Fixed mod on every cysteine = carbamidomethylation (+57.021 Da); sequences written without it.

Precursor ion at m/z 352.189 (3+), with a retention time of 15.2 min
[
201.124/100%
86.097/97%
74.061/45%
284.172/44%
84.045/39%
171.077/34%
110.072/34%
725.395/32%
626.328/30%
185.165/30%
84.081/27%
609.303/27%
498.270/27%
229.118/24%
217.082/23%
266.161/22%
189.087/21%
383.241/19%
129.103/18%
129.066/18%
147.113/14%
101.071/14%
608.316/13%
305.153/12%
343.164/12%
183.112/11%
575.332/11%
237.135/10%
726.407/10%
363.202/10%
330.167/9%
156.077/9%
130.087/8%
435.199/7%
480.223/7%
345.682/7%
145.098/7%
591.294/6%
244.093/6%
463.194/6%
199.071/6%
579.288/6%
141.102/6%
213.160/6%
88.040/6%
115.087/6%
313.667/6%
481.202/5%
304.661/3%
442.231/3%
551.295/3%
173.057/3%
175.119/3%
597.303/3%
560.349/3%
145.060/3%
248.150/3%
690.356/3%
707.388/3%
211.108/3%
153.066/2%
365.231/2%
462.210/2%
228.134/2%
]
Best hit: TDIVQDVHK
Estimated confidence: 0.99
Modified residues: none | Molecular formula: C45H75N13O16 | Theoretical neutral mass: 1053.5455 Da
Peak labels:
int DI-CO 201.124
imm(L/I) 86.097
y1²⁺ 74.061
y2 284.172
imm(Q-NH3) 84.045
imm(H) 110.072
y6 725.395
y5 626.328
int IV-CO 185.165
imm(K-NH3) 84.081
y5-NH3 609.303
y4 498.270
int DI 229.118
b2 217.082
y2-H2O 266.161
a2 189.087
y3 383.241
y1-H2O 129.103
y1 147.113
imm(Q) 101.071
y5-H2O 608.316
y5-NH3²⁺ 305.153
int VQD 343.164
int VH 237.135
y6²⁺ 363.202
b3 330.167
y1-NH3 130.087
int QDVH 480.223
int QD 244.093
b2-H2O 199.071
int IV 213.160
imm(D) 88.040
y5²⁺ 313.667
y5-H2O²⁺ 304.661
int VQDV 442.231
y6-H2O 707.388
y3-H2O 365.231
int VQ 228.134

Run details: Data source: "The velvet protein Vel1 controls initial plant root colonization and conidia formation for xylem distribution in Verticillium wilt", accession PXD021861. Species sampled: Verticillium dahliae JR2. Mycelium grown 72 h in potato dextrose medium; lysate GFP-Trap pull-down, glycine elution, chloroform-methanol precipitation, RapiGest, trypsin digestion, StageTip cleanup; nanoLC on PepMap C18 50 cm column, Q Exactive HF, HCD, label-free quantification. The sample: strain: JR2; material: vegetative mycelium; medium: potato dextrose medium; time: 72 h growth; extract: GFP-Trap affinity pull-down eluate. Proteins were digested with trypsin. Data were collected with HCD fragmentation on Q Exactive HF.